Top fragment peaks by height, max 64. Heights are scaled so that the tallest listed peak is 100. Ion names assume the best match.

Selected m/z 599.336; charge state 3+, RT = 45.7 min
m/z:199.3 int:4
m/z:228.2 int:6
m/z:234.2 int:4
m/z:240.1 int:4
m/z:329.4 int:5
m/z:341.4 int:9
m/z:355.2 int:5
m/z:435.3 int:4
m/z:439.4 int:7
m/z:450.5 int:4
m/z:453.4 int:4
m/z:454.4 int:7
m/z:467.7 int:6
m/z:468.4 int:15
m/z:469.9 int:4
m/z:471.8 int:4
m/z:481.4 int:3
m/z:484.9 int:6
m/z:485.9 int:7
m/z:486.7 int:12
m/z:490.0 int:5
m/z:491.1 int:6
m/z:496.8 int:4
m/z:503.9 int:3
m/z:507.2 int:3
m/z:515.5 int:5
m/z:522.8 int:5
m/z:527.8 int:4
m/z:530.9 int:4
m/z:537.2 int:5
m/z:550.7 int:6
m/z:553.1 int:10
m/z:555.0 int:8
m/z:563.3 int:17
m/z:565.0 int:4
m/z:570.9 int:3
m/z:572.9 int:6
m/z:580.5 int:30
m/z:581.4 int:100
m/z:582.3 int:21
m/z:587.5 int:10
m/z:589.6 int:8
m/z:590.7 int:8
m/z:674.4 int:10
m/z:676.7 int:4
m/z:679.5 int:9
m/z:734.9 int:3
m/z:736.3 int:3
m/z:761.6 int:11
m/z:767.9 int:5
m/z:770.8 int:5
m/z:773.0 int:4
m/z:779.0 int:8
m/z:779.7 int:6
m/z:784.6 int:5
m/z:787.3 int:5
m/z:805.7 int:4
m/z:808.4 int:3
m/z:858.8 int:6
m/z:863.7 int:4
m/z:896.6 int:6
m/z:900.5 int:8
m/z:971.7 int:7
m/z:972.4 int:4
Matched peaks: 234.2 y2 | 240.1 b2 | 553.1 b10-H2O++ | 674.4 y6 | 679.5 y12++ | 779.0 y14++ | 787.3 y7 | 900.5 y8
Best match: [-17.0265]-QKAQEAEKLLNNVISK, 90%
Calculated monoisotopic mass: 1794.9840 Da
Explained intensity: 11%
Bonds covered: 6 of 15
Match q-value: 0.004
Precursor neutral mass: 1794.986 Da
Residues the ladder does not order: Q1-K2, A3-Q4, E5-K8, N11-I14, S15-K16

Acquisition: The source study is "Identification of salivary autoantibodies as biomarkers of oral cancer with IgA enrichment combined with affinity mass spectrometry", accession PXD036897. Source organism: Homo sapiens. Sample conditions: run type: fraction series; strain: OECM-1 and SCC4 cell lysate (mixed); material: antigens immunoprecipitated with salivary IgA; treatment: pull-down with pooled salivary IgA (peptide M beads); extract: SDS-PAGE in-gel tryptic digest; fraction: gel slice 07. Digest: trypsin. Spectra from LTQ Orbitrap XL, fragmentation method CID. The fragment scans are low resolution (about ±0.5 m/z).